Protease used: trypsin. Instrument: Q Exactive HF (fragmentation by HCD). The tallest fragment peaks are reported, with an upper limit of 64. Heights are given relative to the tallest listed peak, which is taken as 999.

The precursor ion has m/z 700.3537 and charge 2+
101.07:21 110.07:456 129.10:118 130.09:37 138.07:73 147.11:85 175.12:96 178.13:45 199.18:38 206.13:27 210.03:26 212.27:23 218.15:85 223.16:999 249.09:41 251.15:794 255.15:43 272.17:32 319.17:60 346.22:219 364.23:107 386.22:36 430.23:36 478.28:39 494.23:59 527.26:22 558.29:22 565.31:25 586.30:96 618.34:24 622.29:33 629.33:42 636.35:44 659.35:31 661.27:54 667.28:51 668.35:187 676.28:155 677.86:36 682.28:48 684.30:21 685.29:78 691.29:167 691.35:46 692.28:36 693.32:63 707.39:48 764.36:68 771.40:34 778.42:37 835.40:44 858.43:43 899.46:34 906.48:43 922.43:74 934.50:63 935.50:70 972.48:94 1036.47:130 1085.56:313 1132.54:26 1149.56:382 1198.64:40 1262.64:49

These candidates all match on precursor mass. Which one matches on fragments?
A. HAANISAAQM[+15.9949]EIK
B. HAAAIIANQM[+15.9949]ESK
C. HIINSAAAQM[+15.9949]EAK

C - HIINSAAAQM[+15.9949]EAK. Tally of matched b and y ions: 2 for A, 2 for B and 20 for C.

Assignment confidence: firm, 99%
Fragment assignments:
m/z 101.07: imm. Q
m/z 110.07: imm. H
m/z 129.10: y1-H2O+
m/z 130.09: y1-NH3+
m/z 147.11: y1+
m/z 218.15: y2+
m/z 223.16: a2+
m/z 251.15: b2+
m/z 346.22: b3-H2O+
m/z 364.23: b3+
m/z 430.23: y4-CH4SO+
m/z 478.28: b4+
m/z 494.23: y4+
m/z 527.26: b10++
m/z 558.29: y5-CH4SO+
m/z 565.31: b5+
m/z 618.34: b6-H2O+
m/z 622.29: y5+
m/z 629.33: y6-CH4SO+
m/z 636.35: b6+
m/z 668.35: precursor-CH4SO++
m/z 691.35: precursor-H2O++
m/z 693.32: y6+
m/z 707.39: b7+
m/z 764.36: y7+
m/z 771.40: y8-CH4SO+
m/z 778.42: b8+
m/z 835.40: y8+
m/z 858.43: y9-CH4SO+
m/z 906.48: b9+
m/z 922.43: y9+
m/z 972.48: y10-CH4SO+
m/z 1036.47: y10+
m/z 1085.56: y11-CH4SO+
m/z 1132.54: y11-NH3+
m/z 1149.56: y11+
m/z 1198.64: y12-CH4SO+
m/z 1262.64: y12+